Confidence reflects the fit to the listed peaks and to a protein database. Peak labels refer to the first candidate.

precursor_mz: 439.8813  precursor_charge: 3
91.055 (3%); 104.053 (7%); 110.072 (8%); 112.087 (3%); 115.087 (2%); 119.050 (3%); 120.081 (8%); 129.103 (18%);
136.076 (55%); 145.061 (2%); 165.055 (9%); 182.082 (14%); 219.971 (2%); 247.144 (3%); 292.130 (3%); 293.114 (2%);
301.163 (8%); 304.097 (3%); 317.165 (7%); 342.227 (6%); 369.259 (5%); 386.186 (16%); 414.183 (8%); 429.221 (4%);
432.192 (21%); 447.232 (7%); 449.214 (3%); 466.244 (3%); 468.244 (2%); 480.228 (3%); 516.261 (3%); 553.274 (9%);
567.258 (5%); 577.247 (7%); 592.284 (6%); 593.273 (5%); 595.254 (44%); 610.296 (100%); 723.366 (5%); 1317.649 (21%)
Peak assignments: y_1 +Y at 182.082 | y_3 +RQ at 466.244 | y_4 +S at 553.274 | y_5 +G at 610.296 | b_3 +KGM at 317.165 | b_4 +D at 432.192 | b_5 +Y at 595.254 | y_2-H2O at 292.130 | y_2-NH3 at 293.114 | y_3-NH3 at 449.214 | y_5-H2O at 592.284 | y_5-NH3 at 593.273 | b_4-H2O at 414.183 | b_5-H2O at 577.247 | a_5 at 567.258 | int(GS) at 145.061 | int(GSR) at 301.163 | int(GMD) at 304.097 | int(GSRQ) at 429.221 | imm. M at 104.053 | imm. R-NH3 at 112.087 | imm. Y at 136.076
Top candidate: KGMDYLGSRQY
Match probability: 0.99
PTMs: none
Formula: C57H88N16O18S
Calculated monoisotopic mass: 1316.6183 Da
Precursor error: +2.8 ppm
Backbone bonds with an ion: 7 of 10
Protein: Tyrosine-protein kinase JAK1 (JAK1, P23458)
Location: 989-999
Order not shown by the fragments: K1-M3, R9-Q10

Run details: This one is from Homo sapiens. The sample: extract: MHC class I immunoprecipitated peptides. Digestion enzyme: none used. The experiment used orbitrap as its mass spectrometer.